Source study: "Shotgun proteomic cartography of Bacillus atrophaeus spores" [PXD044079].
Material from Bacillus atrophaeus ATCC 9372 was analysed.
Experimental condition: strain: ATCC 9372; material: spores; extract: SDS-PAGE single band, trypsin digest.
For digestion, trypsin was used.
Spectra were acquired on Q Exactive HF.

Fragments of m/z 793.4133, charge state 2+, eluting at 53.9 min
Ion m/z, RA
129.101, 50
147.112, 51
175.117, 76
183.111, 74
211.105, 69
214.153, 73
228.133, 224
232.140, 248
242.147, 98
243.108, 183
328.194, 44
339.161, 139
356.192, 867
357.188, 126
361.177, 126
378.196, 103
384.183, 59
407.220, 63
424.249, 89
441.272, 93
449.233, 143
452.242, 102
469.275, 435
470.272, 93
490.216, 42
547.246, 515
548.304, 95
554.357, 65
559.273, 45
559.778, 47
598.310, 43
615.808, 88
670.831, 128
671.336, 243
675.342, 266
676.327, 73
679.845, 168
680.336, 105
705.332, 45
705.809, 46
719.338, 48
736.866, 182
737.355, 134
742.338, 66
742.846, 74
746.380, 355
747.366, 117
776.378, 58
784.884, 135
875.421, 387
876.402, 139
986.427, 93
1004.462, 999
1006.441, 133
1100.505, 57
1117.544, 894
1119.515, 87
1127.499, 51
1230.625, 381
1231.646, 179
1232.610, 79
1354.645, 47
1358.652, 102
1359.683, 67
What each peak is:
175.117 y1
211.105 b2-17
214.153 internal QL-28
228.133 b2
232.140 y2
242.147 internal QL
243.108 internal NQ
328.194 a3
339.161 b3-17
356.192 b3
361.177 y3
452.242 b4-17
469.275 b4
490.216 y4
547.246 y5
559.273 y10^2+
559.778 y10^2+ iso1
615.808 y11^2+
670.831 y12-18^2+
671.336 y12-17^2+
675.342 y6
679.845 y12^2+
736.866 y13^2+
746.380 y7
875.421 y8
1004.462 y9
1100.505 y10-17
1117.544 y10
1230.625 y11
Leading candidate: LNQLIEEAKGEEGR
Confidence in the match: 0.99
Close rivals: none found
Chemical formula: C66H112N20O25
Calculated monoisotopic mass: 1584.8107 Da
Bonds covered: 13 of 13
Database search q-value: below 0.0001
Protein match: TepA (BATR1942_06200, A0ABM5LWH2)
Organism: Bacillus atrophaeus
Neutral mass: 1584.812 Da